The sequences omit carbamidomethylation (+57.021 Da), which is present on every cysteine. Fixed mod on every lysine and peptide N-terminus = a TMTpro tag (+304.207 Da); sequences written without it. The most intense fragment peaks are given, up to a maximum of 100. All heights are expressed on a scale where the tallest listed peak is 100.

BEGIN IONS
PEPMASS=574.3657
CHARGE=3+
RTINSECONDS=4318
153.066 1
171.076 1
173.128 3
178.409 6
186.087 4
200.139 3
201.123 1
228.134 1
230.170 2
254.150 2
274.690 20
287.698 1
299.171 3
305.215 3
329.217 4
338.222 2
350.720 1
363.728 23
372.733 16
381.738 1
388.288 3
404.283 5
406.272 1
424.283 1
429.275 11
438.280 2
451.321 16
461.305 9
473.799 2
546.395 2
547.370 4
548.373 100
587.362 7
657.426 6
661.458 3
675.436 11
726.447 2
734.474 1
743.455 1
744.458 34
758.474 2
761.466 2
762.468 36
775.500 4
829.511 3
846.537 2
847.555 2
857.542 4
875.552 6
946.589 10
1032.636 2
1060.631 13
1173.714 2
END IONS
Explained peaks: y2 548.373, b5 762.468, b5-H2O 744.458, y2++ 274.690, y1 451.321, b8 1060.631, b4 675.436, b7 946.589, b2 461.305, b6 875.552, b4-H2O 657.426, b1 404.283, b6-H2O 857.542, internal AN 186.087, y4 775.500, tag ion 305.215, y3 661.458, internal NL-CO 200.139, y5-NH3 829.511, internal IAN 299.171, internal SI-CO 173.128, y4-NH3 758.474, a6 847.555, a3 546.395, y5 846.537, a8 1032.636, b9 1173.714, a5 734.474, internal SI 201.123, internal NL 228.134
Candidate peptides: {"VGLTSIANLPK": 0.99}
Modified residues: only the fixed ones | Chemical formula: C66[13C]14H139N15[15N]4O21 | Calculated mass: 1720.0744 Da | Precursor error: +0.5 ppm | Intensity explained: 76% | Bonds covered: 9 of 10 | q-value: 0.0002 | Protein's organism: Homo sapiens | Peptide ends: one end was not made by the enzyme | Stretches of unproven order: L3-T4

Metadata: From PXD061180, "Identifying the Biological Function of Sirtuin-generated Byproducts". Sample organism: Homo sapiens. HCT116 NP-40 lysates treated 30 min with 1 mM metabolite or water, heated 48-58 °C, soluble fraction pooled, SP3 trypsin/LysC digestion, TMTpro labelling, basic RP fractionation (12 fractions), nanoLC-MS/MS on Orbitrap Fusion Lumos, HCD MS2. Experimental condition: strain: HCT116; material: cell lysate; extract: soluble fraction after 48-58 °C heat gradient; multiplexed treatments: water control, O-acetyl-ADP-ribose, ADP-ribose, nicotinamide, NAD, AMP (1 mM each). Digestion was done with trypsin. Spectra were recorded on Orbitrap Fusion Lumos using HCD fragmentation.